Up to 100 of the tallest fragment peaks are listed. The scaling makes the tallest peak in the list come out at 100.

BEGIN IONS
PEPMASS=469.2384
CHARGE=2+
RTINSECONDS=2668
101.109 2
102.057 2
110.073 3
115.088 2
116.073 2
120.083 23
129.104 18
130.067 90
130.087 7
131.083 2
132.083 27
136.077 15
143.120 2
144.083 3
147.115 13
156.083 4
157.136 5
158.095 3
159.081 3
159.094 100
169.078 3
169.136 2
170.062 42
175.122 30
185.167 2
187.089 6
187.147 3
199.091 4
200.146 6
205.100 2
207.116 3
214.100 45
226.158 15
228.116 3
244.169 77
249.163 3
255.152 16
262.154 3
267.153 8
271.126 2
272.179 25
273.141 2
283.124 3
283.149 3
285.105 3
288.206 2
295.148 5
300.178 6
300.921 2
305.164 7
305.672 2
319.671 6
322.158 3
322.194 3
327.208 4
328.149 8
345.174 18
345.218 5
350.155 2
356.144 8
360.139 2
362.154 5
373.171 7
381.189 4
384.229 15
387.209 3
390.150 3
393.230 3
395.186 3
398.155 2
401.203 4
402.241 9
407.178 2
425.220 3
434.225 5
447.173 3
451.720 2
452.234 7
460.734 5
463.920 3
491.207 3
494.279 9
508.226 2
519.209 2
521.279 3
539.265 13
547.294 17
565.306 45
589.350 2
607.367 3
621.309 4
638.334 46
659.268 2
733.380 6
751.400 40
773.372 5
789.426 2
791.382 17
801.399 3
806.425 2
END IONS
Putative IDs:
1. WWYGTPK | secure, 99%
Mods: none | Chemical formula: C48H60N10O10 | Mass error: +13.7 ppm | Bonds covered: 5 of 6 | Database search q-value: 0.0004
Assignments:
| m/z | ion |
|---|---|
| 101.109 | Imm-K |
| 129.104 | y1-18 |
| 130.087 | y1-17 |
| 136.077 | Imm-Y |
| 147.115 | y1 |
| 159.094 | Imm-W |
| 226.158 | y2-18 |
| 244.169 | y2 |
| 327.208 | y3-18 |
| 345.174 | a2 |
| 345.218 | y3 |
| 373.171 | b2 |
| 384.229 | y4-18 |
| 402.241 | y4 |
| 407.178 | int(WYG) |
| 508.226 | int(WYGT) |
| 547.294 | y5-18 |
| 565.306 | y5 |
| 733.380 | y6-18 |

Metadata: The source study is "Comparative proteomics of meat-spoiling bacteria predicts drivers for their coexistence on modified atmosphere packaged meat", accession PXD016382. Sample conditions: material: bacterial cells; medium: meat simulation medium; time: exponential growth phase. The proteins underwent trypsin digestion. Fragment spectra were generated by HCD and measured on Q Exactive HF-X.